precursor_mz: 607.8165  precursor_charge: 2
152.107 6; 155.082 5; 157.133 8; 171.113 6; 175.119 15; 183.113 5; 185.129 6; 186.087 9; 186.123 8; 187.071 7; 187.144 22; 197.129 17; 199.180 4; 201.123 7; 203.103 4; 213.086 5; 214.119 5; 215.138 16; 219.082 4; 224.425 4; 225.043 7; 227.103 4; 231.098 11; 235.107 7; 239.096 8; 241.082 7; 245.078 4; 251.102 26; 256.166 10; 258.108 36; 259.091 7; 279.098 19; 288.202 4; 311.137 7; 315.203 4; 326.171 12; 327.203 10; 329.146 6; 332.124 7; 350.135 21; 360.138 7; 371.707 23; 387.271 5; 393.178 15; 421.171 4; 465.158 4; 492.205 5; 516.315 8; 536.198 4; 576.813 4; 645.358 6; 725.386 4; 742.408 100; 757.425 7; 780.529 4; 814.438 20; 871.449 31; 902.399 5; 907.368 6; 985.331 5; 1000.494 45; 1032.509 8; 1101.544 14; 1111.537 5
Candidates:
* LTEEPEEVIR (0.99)
Molecular formula: C52H87N13O20
Matched intensity: 51%
Backbone bonds with an ion: 9 of 9
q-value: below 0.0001
From protein: Uncharacterized protein aq_1088 (aq_1088, O67178)
Residues: 664-673
Residues whose order the peaks leave open: none
Ions assigned:
175.119 → y1
187.144 → a2
197.129 → b2-H2O
203.103 → int(TE-CO)
213.086 → int(TE-H2O)
215.138 → b2
227.103 → int(EP)
231.098 → int(TE)
241.082 → int(EE-H2O)
259.091 → int(EE)
288.202 → y2
326.171 → b3-H2O
360.138 → int(TEE)
371.707 → y6^2
387.271 → y3
516.315 → y4
645.358 → y5
725.386 → y6-NH3
742.408 → y6
871.449 → y7
1000.494 → y8
1101.544 → y9

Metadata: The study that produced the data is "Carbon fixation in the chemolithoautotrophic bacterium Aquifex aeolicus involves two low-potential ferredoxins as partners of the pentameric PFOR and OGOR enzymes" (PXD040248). Sample organism: Aquifex aeolicus. Protease: trypsin. Acquisition: HCD on Q Exactive.